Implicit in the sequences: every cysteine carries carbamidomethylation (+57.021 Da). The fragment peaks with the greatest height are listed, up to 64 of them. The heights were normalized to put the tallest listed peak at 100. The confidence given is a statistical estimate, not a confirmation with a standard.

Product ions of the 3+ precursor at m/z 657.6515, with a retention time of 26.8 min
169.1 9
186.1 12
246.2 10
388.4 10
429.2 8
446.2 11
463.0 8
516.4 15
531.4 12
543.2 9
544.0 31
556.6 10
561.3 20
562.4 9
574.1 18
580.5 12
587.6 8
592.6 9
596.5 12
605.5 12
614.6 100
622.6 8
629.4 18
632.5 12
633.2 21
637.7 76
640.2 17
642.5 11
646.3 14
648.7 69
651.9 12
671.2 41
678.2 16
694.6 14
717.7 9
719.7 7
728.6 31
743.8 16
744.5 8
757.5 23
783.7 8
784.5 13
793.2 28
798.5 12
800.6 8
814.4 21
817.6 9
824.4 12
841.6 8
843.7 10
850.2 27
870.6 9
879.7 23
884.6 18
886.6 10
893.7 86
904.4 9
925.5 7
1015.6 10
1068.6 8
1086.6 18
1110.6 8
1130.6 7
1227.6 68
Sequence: GQSNEDLPDEEKLQGRGV (99%)
PTMs: none; Monoisotopic mass: 1969.9341 Da; Mass error: -0.7 ppm; Explained intensity: 45%; Bonds covered: 12 of 17; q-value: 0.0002; Precursor neutral mass: 1969.933 Da; Stretches of unproven order: G1-Q2, E5-D6, G15-V18
Peak annotations:
ion	m/z
y4	388.4
y5	516.4
y6	629.4
y7	757.5
y8	886.6
y9	1015.6
y10	1130.6
y11	1227.6
y11(2+)	614.6
y12(2+)	671.2
y14(2+)	793.2
y15(2+)	850.2
y16(2+)	893.7
b2	186.1
b10(2+)	543.2
y11-H2O(2+)	605.5
y16-H2O(2+)	884.6
b2-NH3	169.1
y13(2+) or b13(2+)	728.6
parent-H2O(3+)	651.9

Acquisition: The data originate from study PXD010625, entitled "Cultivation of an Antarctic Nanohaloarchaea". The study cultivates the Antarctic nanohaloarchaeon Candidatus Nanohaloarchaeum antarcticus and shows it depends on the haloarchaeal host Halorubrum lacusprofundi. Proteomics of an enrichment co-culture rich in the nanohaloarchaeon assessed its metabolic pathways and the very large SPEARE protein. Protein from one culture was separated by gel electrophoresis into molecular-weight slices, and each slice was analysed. Conditions of this sample: run type: fraction series; organism: Candidatus Nanohaloarchaeum antarcticus with Halorubrum lacusprofundi (enrichment co-culture); material: cells (whole cell protein extract); extract: SDS-PAGE gel slice, in-gel trypsin digest; fraction: gel slice below 52 kDa. The digestion used trypsin. The data come from Orbitrap Fusion Lumos. Low-resolution MS/MS; allow 0.5 m/z on fragment masses.